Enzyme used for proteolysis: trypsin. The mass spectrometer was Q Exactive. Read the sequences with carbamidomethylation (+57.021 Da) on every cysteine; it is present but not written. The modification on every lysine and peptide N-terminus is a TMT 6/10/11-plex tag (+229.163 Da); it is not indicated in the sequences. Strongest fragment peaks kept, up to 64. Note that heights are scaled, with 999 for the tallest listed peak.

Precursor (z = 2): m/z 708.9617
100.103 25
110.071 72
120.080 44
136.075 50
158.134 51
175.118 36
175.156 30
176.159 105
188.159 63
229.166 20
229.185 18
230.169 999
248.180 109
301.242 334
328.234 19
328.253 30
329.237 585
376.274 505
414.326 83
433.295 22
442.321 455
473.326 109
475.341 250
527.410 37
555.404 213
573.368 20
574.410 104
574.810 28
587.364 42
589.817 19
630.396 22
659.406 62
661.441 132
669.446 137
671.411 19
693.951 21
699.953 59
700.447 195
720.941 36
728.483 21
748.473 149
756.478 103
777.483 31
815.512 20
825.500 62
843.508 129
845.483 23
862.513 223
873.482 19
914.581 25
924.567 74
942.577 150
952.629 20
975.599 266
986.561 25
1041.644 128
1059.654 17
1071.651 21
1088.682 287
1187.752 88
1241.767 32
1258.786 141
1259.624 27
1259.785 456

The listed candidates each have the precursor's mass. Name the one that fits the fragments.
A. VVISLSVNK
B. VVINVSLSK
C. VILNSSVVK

C: VILNSSVVK. In terms of matched b and y ions, the counts are 4 for A, 4 for B and 16 for C.

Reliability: 99%
Interpreted peaks: 230.169 tag ion | 329.237 b1 | 376.274 y1 | 442.321 b2 | 301.242 a1 | 1088.682 y8 | 975.599 y7 | 475.341 y2 | 862.513 y6 | 555.404 b3 | 700.447 parent-17(2+) | 942.577 b7 | 748.473 y5 | 669.446 b4 | 661.441 y4 | 843.508 b6 | 1041.644 b8 | 574.410 y3 | 756.478 b5 | 414.326 a2 | 924.567 b7-18 | 825.500 b6-18 | 699.953 parent-18(2+) | 527.410 a3 | 914.581 a7 | 845.483 y6-17 | 728.483 a5 | 1071.651 y8-17 | 815.512 a6